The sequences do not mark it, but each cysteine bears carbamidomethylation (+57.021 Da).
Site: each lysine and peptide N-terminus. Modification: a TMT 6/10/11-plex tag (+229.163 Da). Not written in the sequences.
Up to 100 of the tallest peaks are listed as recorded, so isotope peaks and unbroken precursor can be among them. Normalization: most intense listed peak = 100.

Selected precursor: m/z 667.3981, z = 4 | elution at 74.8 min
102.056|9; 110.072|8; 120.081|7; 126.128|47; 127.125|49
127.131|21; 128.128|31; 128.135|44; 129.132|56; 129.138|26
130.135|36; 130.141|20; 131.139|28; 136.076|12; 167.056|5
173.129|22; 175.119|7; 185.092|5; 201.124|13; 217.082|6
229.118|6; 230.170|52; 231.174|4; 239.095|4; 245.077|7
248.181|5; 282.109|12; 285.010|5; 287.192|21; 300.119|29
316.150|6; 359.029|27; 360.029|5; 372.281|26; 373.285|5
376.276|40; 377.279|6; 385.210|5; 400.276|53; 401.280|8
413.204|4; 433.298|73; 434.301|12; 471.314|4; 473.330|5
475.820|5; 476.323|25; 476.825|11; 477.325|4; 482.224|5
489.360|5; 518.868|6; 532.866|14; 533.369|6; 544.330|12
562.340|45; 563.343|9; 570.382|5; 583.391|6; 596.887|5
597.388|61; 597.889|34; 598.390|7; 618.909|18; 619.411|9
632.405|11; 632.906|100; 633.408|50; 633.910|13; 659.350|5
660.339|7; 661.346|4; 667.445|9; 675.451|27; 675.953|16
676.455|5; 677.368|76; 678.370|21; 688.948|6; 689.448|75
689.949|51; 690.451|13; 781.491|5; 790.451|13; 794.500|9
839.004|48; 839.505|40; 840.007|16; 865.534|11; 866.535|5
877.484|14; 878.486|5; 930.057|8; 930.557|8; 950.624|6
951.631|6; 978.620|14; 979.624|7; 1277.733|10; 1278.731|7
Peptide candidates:
1. GIPPKIEALPSDISIDEGK (prob. 99%)
PTMs: only the fixed ones
Molecular formula: C112[13C]12H207N24[15N]3O36
Monoisotopic mass: 2665.5511 Da
Precursor mass error: +4.6 ppm
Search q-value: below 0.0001
From protein: Titin (Ttn, A2ASS6)
Location: 35115-35133
Residues whose order the peaks leave open: P3-K5, P10-S11
Peak labels:
mz,ion
102.056,Imm-E
126.128,reporter
127.125,reporter
127.131,reporter
128.128,reporter
128.135,reporter
129.132,reporter
129.138,reporter
130.135,reporter
130.141,reporter
131.139,reporter
173.129,internal IS-CO
185.092,internal PS
201.124,internal IS
217.082,internal DE-CO
229.118,internal DI
230.170,tag ion
231.174,tag ion iso1
245.077,internal DE
282.109,internal PSD-H2O
287.192,b1
300.119,internal PSD
316.150,internal SDI
372.281,a2
373.285,a2 iso1
376.276,y1
377.279,y1 iso1
400.276,b2
401.280,b2 iso1
413.204,internal LPSD
433.298,y2
434.301,y2 iso1
476.323,b5^2
476.825,b5^2 iso1
477.325,b5^2 iso2
532.866,b6^2
533.369,b6^2 iso1
544.330,y3-H2O
562.340,y3
563.343,y3 iso1
597.388,b7^2
597.889,b7^2 iso1
598.390,b7^2 iso2
632.906,b8^2
633.408,b8^2 iso1
633.910,b8^2 iso2
660.339,y4-NH3
661.346,y4-NH3 iso1
677.368,y4
678.370,y4 iso1
689.448,b9^2
689.949,b9^2 iso1
690.451,b9^2 iso2
781.491,b11^2
790.451,y5
794.500,internal PPKIE
839.004,b12^2
839.505,b12^2 iso1
840.007,b12^2 iso2
865.534,internal PPKIEA
866.535,internal PPKIEA iso1
877.484,y6
878.486,y6 iso1
930.057,b14-H2O^2
930.557,b14-H2O^2 iso1

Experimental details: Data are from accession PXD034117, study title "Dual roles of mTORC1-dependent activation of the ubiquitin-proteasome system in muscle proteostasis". Organism: Mus musculus. Conditions of this sample: material: skeletal muscle. The protein sample was treated with trypsin for digestion. Acquisition was done on Q Exactive HF.